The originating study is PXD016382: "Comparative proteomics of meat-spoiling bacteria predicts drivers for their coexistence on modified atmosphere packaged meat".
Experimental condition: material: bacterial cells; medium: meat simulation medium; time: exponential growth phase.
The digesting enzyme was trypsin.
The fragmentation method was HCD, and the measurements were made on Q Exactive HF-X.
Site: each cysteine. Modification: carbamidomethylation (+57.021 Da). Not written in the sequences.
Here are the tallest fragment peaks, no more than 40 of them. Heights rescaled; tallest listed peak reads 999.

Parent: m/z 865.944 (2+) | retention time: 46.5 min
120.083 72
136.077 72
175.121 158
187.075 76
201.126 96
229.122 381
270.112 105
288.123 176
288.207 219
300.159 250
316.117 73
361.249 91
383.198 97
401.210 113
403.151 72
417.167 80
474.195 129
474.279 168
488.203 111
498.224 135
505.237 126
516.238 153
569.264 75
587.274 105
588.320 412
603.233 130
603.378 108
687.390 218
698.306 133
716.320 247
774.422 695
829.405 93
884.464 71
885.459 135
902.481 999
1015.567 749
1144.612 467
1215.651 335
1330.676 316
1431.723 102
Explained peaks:
y8 902.481
y9 1015.567
y7 774.422
y10 1144.612
y5 588.320
b2 229.122
y11 1215.651
y12 1330.676
b3 300.159
b7 716.320
y2 288.207
y6 687.390
internal DAT 288.123
y1 175.121
b5 516.238
b5-H2O 498.224
y8-NH3 885.459
b7-H2O 698.306
b4 401.210
internal DAT-H2O 270.112
b6 587.274
y13 1431.723
b4-H2O 383.198
a2 201.126
b8 829.405
internal TDAE 417.167
internal DA 187.075
b6-H2O 569.264
internal DAE 316.117
internal DATD 403.151
y8-H2O 884.464
Sequence: LDATDAEIQSVNGELR
Posterior probability: 99%
Modifications: none; Theoretical neutral mass: 1729.8483 Da; Intensity explained: 88%; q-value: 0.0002; Stretches of unproven order: L1-D2, N12-E14